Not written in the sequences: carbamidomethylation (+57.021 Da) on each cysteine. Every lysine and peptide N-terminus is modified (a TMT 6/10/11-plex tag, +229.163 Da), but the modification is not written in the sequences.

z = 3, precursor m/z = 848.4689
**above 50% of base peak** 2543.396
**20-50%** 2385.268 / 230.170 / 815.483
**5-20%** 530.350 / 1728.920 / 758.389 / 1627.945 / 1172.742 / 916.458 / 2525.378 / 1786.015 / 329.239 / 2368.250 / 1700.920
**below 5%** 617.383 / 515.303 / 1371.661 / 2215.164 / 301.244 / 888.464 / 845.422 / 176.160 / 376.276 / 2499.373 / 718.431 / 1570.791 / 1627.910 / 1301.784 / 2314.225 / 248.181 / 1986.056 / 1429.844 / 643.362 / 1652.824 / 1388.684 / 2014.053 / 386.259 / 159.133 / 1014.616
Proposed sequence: VGEQDSAPTQEKPTSPGK
ID confidence: almost certain, 99%
Other possibilities: none in contention
Intensity explained: 80% | Bond coverage: 15 of 17 | From protein: Sorbin and SH3 domain-containing protein 1 (SORBS1, Q9BX66) | Taxon: Homo sapiens | Observed mass: 2542.385 Da
Annotation: intact tag = 230.170, a1 = 301.244, b1 = 329.239, y1 = 376.276, b2 = 386.259, b3 = 515.303, y3 = 530.350, y4 = 617.383, b4 = 643.362, y5 = 718.431, b5 = 758.389, y6 = 815.483, b6 = 845.422, a7 = 888.464, b7 = 916.458, y7 = 1172.742, y8 = 1301.784, b11 = 1371.661, y9 = 1429.844, y11 = 1627.945, a12 = 1700.920, b12 = 1728.920, y13 = 1786.015, a15 = 1986.056, b15 = 2014.053, y17 = 2215.164, precursor = 2543.396

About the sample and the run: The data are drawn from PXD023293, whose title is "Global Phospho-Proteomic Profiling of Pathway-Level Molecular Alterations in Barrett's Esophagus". Sampled organism(s): Homo sapiens. Conditions of this sample: material: esophageal biopsy; multiplexed: Barrett's esophagus, paired adjacent normal and non-Barrett's control biopsies. Proteins were subjected to digestion with trypsin. The spectra were recorded on Q Exactive HF-X. Where isotope peaks gave a fragment's charge, it was converted to its singly charged m/z.